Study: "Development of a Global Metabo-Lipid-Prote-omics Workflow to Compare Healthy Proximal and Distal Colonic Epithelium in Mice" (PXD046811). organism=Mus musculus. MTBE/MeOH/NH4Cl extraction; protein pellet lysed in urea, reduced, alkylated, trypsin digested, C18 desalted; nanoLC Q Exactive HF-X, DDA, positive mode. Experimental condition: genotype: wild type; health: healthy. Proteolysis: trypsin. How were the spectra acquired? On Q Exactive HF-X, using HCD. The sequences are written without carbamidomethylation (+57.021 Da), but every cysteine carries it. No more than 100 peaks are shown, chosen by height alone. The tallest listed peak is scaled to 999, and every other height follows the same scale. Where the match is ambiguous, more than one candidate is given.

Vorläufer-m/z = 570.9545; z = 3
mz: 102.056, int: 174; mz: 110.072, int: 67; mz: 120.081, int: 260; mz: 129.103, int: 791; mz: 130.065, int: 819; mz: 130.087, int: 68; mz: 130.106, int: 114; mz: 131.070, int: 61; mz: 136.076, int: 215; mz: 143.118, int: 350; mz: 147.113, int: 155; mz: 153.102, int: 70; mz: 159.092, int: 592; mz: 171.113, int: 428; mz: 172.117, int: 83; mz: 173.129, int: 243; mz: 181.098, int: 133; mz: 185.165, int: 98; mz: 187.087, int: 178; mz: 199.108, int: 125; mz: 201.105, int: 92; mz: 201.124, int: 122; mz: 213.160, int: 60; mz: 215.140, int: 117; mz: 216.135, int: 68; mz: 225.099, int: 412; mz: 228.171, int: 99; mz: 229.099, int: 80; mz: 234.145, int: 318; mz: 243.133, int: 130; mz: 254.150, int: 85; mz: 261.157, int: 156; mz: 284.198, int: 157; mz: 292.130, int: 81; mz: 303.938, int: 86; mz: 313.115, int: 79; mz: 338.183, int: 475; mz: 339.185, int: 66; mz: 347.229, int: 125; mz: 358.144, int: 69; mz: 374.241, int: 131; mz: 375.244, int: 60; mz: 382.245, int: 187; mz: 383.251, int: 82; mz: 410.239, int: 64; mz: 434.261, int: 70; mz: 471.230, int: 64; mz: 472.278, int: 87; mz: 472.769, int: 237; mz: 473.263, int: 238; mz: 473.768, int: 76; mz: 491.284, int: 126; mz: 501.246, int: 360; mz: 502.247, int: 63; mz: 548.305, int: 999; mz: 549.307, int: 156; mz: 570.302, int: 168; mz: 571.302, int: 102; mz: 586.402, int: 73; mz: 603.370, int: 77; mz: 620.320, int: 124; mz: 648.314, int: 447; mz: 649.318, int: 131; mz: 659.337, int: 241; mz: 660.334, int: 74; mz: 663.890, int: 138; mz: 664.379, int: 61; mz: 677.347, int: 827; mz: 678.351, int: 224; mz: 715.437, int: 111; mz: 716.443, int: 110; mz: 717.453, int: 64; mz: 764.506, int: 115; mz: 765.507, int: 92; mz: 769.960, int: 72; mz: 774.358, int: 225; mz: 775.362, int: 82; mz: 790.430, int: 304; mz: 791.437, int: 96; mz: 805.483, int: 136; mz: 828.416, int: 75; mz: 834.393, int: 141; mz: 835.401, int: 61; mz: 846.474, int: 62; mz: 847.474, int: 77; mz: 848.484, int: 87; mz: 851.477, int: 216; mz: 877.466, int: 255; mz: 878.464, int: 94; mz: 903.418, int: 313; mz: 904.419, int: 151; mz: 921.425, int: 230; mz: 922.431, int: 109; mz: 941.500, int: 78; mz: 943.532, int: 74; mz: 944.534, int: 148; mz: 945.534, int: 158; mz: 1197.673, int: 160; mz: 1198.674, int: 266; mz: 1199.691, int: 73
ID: SHIYFWSLEGGSLSK
Reliability: confident, 99%
Modifications: none | Calculated monoisotopic mass: 1709.8413 Da | Share of listed intensity explained: 56% | Cleavages seen: 13 of 14 | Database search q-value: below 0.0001 | Taxon: Mus musculus | Measured neutral mass: 1709.842 Da | Residues whose order the peaks leave open: S1-H2
Fragment matches:
m/z 102.06: imm E
m/z 110.07: imm H
m/z 120.08: imm F
m/z 129.10: y_1-H2O
m/z 130.09: y_1-NH3
m/z 130.11: y_1-H2O isotope
m/z 136.08: imm Y
m/z 147.11: y_1
m/z 159.09: imm W
m/z 173.13: int(SL-CO)
m/z 201.12: int(SL)
m/z 215.14: int(LE-CO)
m/z 216.14: y_2-H2O
m/z 225.10: b_2
m/z 234.15: y_2
m/z 243.13: int(LE)
m/z 338.18: b_3
m/z 339.19: b_3 isotope
m/z 347.23: y_3
m/z 434.26: y_4
m/z 491.28: y_5
m/z 501.25: b_4
m/z 502.25: b_4 isotope
m/z 548.31: y_6
m/z 549.31: y_6 isotope
m/z 620.32: a_5
m/z 648.31: b_5
m/z 649.32: b_5 isotope
m/z 659.34: y_7-H2O
m/z 677.35: y_7
m/z 678.35: y_7 isotope
m/z 790.43: y_8
m/z 791.44: y_8 isotope
m/z 834.39: b_6
m/z 835.40: b_6 isotope
m/z 877.47: y_9
m/z 878.46: y_9 isotope
m/z 903.42: b_7-H2O
m/z 904.42: b_7-H2O isotope
m/z 921.43: b_7
m/z 922.43: b_7 isotope
Probably co-isolated: VAIVKPGVPMEIVLNK/3 at m/z 569.68, with b_2 171.11, y_2 261.16, b_3 284.20, y_3 374.24, y_6 715.44, b_8 764.51, y_7 846.47, y_8 943.53